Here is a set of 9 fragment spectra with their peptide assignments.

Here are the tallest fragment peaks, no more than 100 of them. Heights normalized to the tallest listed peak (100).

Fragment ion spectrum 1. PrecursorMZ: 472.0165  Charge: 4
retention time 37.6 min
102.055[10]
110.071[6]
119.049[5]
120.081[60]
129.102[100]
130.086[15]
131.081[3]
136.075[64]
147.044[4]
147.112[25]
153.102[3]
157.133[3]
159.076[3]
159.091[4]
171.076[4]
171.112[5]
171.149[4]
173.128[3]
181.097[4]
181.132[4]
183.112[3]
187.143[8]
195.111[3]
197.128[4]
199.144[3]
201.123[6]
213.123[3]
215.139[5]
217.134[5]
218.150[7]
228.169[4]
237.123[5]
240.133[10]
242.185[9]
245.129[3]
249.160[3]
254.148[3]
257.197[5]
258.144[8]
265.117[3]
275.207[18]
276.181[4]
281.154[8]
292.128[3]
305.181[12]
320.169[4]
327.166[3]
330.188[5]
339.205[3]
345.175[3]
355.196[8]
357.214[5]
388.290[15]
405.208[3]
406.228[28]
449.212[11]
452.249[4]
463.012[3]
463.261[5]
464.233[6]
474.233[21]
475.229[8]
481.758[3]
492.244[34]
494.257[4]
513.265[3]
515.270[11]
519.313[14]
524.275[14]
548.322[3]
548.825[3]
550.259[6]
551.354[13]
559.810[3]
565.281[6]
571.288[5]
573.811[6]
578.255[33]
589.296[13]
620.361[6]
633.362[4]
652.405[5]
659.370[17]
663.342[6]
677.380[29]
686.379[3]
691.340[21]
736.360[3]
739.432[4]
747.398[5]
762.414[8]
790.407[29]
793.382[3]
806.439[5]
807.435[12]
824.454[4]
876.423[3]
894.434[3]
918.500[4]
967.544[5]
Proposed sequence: RYEEIVKEVSTYIKK
Match probability: 99%
Other contenders: n/a
Ions assigned:
147.112  y1
275.207  y2
388.290  y3
551.354  y4
276.181  y4^2
652.405  y5
739.432  y6
967.544  y8
548.322  y9^2
320.169  b2
449.212  b3
578.255  b4
691.340  b5
790.407  b6
918.500  b7
524.275  b8^2
573.811  b9^2
129.102  y1-H2O
130.086  y1-NH3
257.197  y2-H2O
515.270  b8-H2O^2
550.259  a4
663.342  a5
762.414  a6
357.214  int VKE
102.055  Imm-E
136.075  Imm-Y
548.825  y9^2 isotope

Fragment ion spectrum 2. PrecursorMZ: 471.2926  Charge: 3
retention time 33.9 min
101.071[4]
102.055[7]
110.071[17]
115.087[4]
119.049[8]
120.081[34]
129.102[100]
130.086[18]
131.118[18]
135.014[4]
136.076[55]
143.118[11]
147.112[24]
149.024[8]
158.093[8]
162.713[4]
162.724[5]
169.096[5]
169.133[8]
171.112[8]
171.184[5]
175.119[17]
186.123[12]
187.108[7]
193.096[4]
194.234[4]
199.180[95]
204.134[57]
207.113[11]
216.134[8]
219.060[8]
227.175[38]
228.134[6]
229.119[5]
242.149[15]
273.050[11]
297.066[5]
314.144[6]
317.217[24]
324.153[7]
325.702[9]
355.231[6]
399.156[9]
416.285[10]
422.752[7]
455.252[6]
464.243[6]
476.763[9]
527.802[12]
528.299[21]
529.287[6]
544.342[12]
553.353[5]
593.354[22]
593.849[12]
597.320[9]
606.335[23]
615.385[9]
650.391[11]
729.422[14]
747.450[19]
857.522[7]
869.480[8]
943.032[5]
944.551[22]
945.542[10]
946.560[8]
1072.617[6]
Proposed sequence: ILLQSKNAGAVIGK
Match probability: 99%
Other contenders: n/a
Ions assigned:
147.112  y1
204.134  y2
317.217  y3
416.285  y4
544.342  y6
615.385  y7
729.422  y8
857.522  y9
944.551  y10
1072.617  y11
593.354  y12^2
227.175  b2
129.102  y1-H2O
130.086  y1-NH3
186.123  y2-H2O
187.108  y2-NH3
527.802  y11-H2O^2
528.299  y11-NH3^2
199.180  a2
228.134  int GAV
314.144  int NAGA
355.231  int LLQ
101.071  Imm-Q

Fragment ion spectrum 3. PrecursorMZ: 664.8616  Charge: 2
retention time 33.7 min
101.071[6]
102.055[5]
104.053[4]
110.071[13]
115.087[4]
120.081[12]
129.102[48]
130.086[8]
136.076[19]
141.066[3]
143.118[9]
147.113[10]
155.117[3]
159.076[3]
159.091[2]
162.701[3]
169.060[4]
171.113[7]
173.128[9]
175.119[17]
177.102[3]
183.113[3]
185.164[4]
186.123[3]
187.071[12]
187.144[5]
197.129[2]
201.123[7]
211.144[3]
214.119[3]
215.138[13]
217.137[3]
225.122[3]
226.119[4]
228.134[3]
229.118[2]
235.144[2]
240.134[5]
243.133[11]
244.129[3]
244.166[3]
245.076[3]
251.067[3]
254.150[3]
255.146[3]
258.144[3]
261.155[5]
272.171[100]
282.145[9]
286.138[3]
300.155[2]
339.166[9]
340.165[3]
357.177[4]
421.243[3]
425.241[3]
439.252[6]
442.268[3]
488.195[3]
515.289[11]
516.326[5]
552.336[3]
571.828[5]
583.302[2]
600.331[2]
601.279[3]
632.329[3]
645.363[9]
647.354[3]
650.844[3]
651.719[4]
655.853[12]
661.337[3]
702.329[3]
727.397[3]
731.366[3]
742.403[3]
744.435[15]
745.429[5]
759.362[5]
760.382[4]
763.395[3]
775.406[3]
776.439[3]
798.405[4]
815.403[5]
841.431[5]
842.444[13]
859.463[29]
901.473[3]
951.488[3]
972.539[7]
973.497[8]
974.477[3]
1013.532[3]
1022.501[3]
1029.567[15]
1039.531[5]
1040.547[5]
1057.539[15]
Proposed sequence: EGLGLDVERVNK
Match probability: 99%
Other contenders: n/a
Ions assigned:
147.113  y1
261.155  y2
516.326  y4
645.363  y5
744.435  y6
859.463  y7
972.539  y8
1029.567  y9
515.289  y9^2
571.828  y10^2
187.071  b2
300.155  b3
357.177  b4
129.102  y1-H2O
130.086  y1-NH3
244.129  y2-NH3
169.060  b2-H2O
282.145  b3-H2O
339.166  b4-H2O
951.488  b9-H2O
102.055  a1
159.076  a2
655.853  precursor-H2O^2
228.134  int GLG
286.138  int GLD

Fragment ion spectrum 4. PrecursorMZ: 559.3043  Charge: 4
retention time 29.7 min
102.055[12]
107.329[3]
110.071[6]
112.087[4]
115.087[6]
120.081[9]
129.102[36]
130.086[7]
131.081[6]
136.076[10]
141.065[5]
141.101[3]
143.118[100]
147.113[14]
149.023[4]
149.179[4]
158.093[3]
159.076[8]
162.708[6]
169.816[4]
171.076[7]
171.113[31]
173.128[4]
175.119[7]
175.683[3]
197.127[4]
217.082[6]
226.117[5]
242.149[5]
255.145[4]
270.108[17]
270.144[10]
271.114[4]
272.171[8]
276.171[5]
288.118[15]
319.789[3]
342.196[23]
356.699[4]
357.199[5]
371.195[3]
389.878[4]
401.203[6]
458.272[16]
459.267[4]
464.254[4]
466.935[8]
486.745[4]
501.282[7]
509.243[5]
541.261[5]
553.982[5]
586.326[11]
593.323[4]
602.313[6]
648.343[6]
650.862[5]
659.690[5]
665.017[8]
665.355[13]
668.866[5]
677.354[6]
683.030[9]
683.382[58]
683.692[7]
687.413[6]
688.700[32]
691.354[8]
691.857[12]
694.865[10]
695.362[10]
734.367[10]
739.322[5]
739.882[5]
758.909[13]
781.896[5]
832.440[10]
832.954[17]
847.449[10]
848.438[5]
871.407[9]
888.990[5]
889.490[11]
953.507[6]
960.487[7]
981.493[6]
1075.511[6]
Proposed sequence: AVASEIFKGKKDNYPQSVPR
Match probability: 99%
Other contenders: n/a
Ions assigned:
175.119  y1
272.171  y2
458.272  y4
586.326  y5
683.382  y6
342.196  y6^2
960.487  y8
1075.511  y9
602.313  y10^2
694.865  y12^2
758.909  y13^2
832.440  y14^2
888.990  y15^2
953.507  y16^2
665.017  y17^3
688.700  y18^3
171.113  b2
242.149  b3
158.093  y1-NH3
255.145  y2-NH3
143.118  a2
131.081  int AS-CO
141.065  int AS-H2O
159.076  int AS
197.127  int VP
217.082  int SE
226.117  int PQ
270.108  int ASE-H2O
276.171  int FK
288.118  int ASE
401.203  int ASEI
102.055  Imm-E
112.087  Imm-R-NH3
120.081  Imm-F
136.076  Imm-Y
665.355  y17^3 isotope
695.362  y12^2 isotope

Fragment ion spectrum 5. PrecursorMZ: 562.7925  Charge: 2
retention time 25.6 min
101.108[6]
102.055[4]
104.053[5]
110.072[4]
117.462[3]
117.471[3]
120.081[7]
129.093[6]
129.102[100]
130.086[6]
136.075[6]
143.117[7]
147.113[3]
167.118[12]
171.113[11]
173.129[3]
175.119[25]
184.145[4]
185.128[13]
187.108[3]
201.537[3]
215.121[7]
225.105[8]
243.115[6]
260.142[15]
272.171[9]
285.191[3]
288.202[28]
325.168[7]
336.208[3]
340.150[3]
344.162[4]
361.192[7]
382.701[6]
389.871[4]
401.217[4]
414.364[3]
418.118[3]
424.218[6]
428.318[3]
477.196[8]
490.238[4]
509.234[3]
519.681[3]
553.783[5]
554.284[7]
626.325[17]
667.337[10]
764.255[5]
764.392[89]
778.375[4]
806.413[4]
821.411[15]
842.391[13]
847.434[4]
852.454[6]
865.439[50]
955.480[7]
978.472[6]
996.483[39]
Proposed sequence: KMTPSYEIR
Match probability: 99%
Other contenders: n/a
Ions assigned:
175.119  y1
288.202  y2
667.337  y5
764.392  y6
382.701  y6^2
865.439  y7
996.483  y8
260.142  b2
361.192  b3
325.168  y5-H2O^2
847.434  y7-H2O
424.218  y7-H2O^2
978.472  y8-H2O
490.238  y8-NH3^2
243.115  b2-NH3
344.162  b3-NH3
101.108  a1
553.783  precursor-H2O^2
554.284  precursor-NH3^2
477.196  int PSYE
102.055  Imm-E
104.053  Imm-M
136.075  Imm-Y

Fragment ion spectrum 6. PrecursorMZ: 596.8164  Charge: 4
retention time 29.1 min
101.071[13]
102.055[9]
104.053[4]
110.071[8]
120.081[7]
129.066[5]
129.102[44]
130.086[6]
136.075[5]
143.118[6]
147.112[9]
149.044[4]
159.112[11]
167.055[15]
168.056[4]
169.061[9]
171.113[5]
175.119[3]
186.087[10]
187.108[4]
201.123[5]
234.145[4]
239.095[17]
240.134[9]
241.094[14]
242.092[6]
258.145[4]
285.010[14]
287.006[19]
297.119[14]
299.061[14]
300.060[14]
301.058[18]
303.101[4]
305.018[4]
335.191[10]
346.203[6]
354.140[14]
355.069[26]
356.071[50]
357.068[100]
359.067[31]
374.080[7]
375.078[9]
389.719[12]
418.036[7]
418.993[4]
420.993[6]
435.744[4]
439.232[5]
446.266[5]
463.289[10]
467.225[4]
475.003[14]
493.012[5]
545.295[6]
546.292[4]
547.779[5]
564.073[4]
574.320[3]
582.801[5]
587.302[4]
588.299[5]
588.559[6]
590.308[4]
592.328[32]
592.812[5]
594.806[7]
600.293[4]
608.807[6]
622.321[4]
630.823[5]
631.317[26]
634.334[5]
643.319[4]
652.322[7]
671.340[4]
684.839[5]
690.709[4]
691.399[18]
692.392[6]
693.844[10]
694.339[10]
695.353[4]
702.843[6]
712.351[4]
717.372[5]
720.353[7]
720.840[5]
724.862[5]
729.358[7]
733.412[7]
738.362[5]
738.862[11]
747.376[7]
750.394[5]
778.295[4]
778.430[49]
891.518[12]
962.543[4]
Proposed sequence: EGQGLGKHEQGLSTALSVEKTSK
Match probability: 99%
Other contenders: n/a
Ions assigned:
147.112  y1
234.145  y2
335.191  y3
463.289  y4
592.328  y5
691.399  y6
346.203  y6^2
778.430  y7
389.719  y7^2
891.518  y8
446.266  y8^2
962.543  y9
690.709  y20^3
733.412  y21^3
747.376  b15^2
129.102  y1-H2O
130.086  y1-NH3
574.320  y5-H2O
169.061  b2-H2O
297.119  b3-H2O
354.140  b4-H2O
467.225  b5-H2O
608.807  b12-H2O^2
652.322  b13-H2O^2
702.843  b14-H2O^2
738.362  b15-H2O^2
738.862  b15-NH3^2
102.055  a1
240.134  int GLS-H2O
258.145  int GLS
101.071  Imm-Q
110.071  Imm-H

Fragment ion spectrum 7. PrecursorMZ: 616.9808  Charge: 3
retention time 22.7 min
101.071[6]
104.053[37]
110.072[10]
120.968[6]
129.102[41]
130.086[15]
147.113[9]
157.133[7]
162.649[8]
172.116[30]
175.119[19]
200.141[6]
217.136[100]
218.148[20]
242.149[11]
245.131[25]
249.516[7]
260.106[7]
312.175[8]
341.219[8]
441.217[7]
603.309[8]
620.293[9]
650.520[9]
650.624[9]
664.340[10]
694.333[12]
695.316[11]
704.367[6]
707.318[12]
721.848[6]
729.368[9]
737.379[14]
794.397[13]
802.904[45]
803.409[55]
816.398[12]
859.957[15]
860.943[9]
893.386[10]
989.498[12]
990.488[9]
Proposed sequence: MIMQDKLEKERNDAK
Match probability: 90%
Other contenders: n/a
Ions assigned:
147.113  y1
218.148  y2
603.309  y5
737.379  y12^2
802.904  y13^2
245.131  b2
989.498  b8
816.398  b13^2
129.102  y1-H2O
130.086  y1-NH3
200.141  y2-H2O
664.340  y11-H2O^2
794.397  y13-NH3^2
217.136  a2
260.106  int MQ
101.071  Imm-Q
104.053  Imm-M
803.409  y13^2 isotope

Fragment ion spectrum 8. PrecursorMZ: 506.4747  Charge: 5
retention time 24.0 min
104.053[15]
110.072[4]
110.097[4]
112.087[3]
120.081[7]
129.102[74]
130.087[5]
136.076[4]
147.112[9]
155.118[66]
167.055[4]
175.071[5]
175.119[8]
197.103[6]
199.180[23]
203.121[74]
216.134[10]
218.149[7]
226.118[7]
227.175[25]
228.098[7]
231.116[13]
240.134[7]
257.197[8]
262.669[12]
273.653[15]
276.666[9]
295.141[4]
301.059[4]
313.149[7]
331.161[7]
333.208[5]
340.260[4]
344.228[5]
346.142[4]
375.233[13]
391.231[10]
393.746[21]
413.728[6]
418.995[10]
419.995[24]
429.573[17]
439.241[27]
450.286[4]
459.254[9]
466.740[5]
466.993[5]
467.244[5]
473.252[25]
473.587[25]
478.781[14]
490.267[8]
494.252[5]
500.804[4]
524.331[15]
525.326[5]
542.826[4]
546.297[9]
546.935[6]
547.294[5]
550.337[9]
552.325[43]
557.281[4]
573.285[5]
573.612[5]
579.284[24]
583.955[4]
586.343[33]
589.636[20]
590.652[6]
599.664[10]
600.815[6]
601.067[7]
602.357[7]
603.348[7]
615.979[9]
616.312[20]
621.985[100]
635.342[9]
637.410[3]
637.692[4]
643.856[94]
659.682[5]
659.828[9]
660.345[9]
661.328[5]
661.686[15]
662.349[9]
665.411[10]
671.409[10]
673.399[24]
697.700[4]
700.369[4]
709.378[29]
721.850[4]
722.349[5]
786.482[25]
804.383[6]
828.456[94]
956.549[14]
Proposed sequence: GRPQLLPPARPAARGEEADGGREK
Match probability: 90%
Other contenders: n/a
Ions assigned:
147.112  y1
546.297  y5
273.653  y5^2
661.328  y6
331.161  y6^2
721.850  y14^2
557.281  y16^3
589.636  y17^3
621.985  y18^3
659.682  y19^3
439.241  b4
552.325  b5
276.666  b5^2
665.411  b6
333.208  b6^2
599.664  b17^3
661.686  b19^3
129.102  y1-H2O
130.087  y1-NH3
197.103  b2-NH3
524.331  a5
637.410  a6
240.134  int PAA
112.087  Imm-R-NH3
722.349  y14^2 isotope

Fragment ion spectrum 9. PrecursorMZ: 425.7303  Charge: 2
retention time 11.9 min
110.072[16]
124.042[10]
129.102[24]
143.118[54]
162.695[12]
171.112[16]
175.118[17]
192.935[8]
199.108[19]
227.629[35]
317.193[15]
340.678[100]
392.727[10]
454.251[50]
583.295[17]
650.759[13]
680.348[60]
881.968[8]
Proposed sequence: AVPEHAAR
Match probability: 99%
Other contenders: n/a
Ions assigned:
175.118  y1
317.193  y3
454.251  y4
227.629  y4^2
583.295  y5
680.348  y6
340.678  y6^2
171.112  b2
143.118  a2
110.072  Imm-H

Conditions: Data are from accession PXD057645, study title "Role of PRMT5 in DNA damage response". Sample source (organism): Homo sapiens. The study examines PRMT5, a symmetric arginine dimethyltransferase, and its interacting nuclear and mitochondrial proteins in human cells, and evaluates arginine methylation of these partners. The sample was digested using trypsin. Run on Orbitrap Exploris 240, fragmented with HCD.